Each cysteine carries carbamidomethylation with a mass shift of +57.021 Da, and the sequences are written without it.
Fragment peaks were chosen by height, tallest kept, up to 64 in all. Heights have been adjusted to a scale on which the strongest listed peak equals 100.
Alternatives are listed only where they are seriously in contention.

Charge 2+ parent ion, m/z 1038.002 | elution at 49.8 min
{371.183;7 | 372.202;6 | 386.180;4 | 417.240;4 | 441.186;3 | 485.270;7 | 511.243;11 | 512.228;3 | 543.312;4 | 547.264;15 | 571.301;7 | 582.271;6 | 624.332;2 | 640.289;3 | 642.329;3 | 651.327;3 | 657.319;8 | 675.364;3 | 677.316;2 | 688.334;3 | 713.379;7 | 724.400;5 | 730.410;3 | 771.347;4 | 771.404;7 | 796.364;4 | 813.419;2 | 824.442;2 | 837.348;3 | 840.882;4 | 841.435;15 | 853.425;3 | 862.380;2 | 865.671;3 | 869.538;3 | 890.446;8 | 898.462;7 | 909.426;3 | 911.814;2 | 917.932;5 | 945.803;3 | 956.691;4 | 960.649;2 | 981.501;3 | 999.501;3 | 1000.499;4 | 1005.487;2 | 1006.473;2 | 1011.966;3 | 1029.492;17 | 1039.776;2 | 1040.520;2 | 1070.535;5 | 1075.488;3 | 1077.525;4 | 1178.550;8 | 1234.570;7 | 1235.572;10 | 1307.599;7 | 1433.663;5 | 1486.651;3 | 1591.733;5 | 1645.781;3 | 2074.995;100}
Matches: {"LQEISAQAGTADELTDSTPK": "90%"}
Modified residues: none
Elemental formula: C86H143N23O36
Calculated mass: 2074.0066 Da
Explained intensity: 57%
Bond coverage: 10 of 19
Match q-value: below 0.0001
Precursor neutral mass: 2073.989 Da
Order taken from the database: L1-E3, Q7-A8, E13-T15, D16-K20
Identified fragments:
{371.183;7 b3 | 372.202;6 unassigned | 386.180;4 unassigned | 417.240;4 unassigned | 441.186;3 unassigned | 485.270;7 unassigned | 511.243;11 unassigned | 512.228;3 unassigned | 543.312;4 a5 | 547.264;15 y5 | 571.301;7 b5 | 582.271;6 unassigned | 624.332;2 b6-H2O | 640.289;3 unassigned | 642.329;3 b6 | 651.327;3 unassigned | 657.319;8 unassigned | 675.364;3 unassigned | 677.316;2 unassigned | 688.334;3 unassigned | 713.379;7 unassigned | 724.400;5 unassigned | 730.410;3 unassigned | 771.347;4 unassigned | 771.404;7 unassigned | 796.364;4 y16²⁺ | 813.419;2 unassigned | 824.442;2 unassigned | 837.348;3 unassigned | 840.882;4 unassigned | 841.435;15 b8 | 853.425;3 unassigned | 862.380;2 unassigned | 865.671;3 unassigned | 869.538;3 unassigned | 890.446;8 y8 | 898.462;7 b9 | 909.426;3 unassigned | 911.814;2 unassigned | 917.932;5 unassigned | 945.803;3 unassigned | 956.691;4 unassigned | 960.649;2 unassigned | 981.501;3 b10-H2O | 999.501;3 b10 | 1000.499;4 unassigned | 1005.487;2 y9 | 1006.473;2 unassigned | 1011.966;3 unassigned | 1029.492;17 prec-NH3²⁺ | 1039.776;2 unassigned | 1040.520;2 unassigned | 1070.535;5 b11 | 1075.488;3 unassigned | 1077.525;4 unassigned | 1178.550;8 unassigned | 1234.570;7 y12 | 1235.572;10 y12 iso1 | 1307.599;7 unassigned | 1433.663;5 y14 | 1486.651;3 unassigned | 1591.733;5 y16 | 1645.781;3 unassigned | 2074.995;100 prec}

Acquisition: Species sampled: Bos taurus. Protein cleavage by trypsin. The mass spectrometer used for acquisition was timsTOF Pro.